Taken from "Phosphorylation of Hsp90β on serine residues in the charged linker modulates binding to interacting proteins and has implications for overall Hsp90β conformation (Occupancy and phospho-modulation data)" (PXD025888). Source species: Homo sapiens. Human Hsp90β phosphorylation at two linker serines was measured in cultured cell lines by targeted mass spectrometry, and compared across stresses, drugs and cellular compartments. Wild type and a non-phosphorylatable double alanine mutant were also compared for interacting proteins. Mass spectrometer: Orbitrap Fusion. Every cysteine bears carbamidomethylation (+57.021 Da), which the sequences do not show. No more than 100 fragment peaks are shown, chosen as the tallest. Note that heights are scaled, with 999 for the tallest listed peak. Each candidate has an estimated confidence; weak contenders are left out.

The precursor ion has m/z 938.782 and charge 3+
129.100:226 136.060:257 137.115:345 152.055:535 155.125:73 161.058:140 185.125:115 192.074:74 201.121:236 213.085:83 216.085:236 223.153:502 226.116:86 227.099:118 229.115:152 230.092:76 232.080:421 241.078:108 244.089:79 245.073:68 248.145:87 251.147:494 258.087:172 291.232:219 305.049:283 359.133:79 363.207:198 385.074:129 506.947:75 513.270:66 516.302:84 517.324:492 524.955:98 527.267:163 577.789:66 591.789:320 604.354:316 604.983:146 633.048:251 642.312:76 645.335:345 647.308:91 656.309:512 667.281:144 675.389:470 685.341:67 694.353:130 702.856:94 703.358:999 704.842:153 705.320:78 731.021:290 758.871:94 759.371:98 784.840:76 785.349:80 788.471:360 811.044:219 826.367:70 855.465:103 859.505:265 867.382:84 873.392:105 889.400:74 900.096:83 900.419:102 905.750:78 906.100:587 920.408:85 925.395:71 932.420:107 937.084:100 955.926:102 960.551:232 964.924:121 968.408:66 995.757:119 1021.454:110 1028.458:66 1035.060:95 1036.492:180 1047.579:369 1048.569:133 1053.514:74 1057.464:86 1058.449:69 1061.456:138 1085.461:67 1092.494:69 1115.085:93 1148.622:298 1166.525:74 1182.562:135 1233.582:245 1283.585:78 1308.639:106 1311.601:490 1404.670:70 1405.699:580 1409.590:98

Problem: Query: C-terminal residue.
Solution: Lysine, symbol K.

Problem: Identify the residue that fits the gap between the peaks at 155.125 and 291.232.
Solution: The observed gap, 136.107, agrees with the residue mass of lysine (K) with a heavy SILAC label, 136.109.

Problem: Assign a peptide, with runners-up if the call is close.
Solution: HIK(+8)EEPLS(ph)EEEPCTSTAIASPEK(+8)K(+8)
P(correct): 99%

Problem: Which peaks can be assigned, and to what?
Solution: 137.115 is y1-H2O, 155.125 is y1, 185.125 is b3-H2O++, 223.153 is a2, 227.099 is int(EP), 230.092 is int(PC-CO), 251.147 is b2, 258.087 is int(PC), 291.232 is y2, 359.133 is int(PCT), 363.207 is int(PEK(+8)), 516.302 is b4, 517.324 is y4, 527.267 is b9-H3PO4++, 591.789 is b10-H3PO4++, 604.354 is y5, 645.335 is b5, 656.309 is b11-H3PO4++, 675.389 is y6, 694.353 is y13-H2O++, 703.358 is y13++, 704.842 is b12-H3PO4++, 758.871 is y14-H2O++, 759.371 is y14-NH3++, 784.840 is b13-H3PO4++, 785.349 is b13-H3PO4++ 13C, 788.471 is y7, 855.465 is b7, 859.505 is y8, 906.100 is prec-H3PO4+++, 960.551 is y9, 964.924 is b17-H3PO4++, 1021.454 is b18-H3PO4++, 1028.458 is y18-NH3++, 1036.492 is y19-H3PO4++, 1047.579 is y10, 1048.569 is y10 13C, 1053.514 is b9-H3PO4, 1061.456 is b18-H2O++, 1085.461 is y19++, 1148.622 is y11, 1182.562 is b10-H3PO4, 1233.582 is y22-H3PO4++, 1308.639 is y12, 1311.601 is b11-H3PO4, 1405.699 is y13, 1409.590 is b11

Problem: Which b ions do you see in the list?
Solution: b2, b4, b5, b7 and b11.

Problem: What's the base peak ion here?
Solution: That peak, m/z 703.358, is y13++: the last 13 residues (PCTSTAIASPEKK), charge 2+.

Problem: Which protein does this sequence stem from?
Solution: Nucleolar protein 58 (NOP58, Q9Y2X3), residues 495 to 518.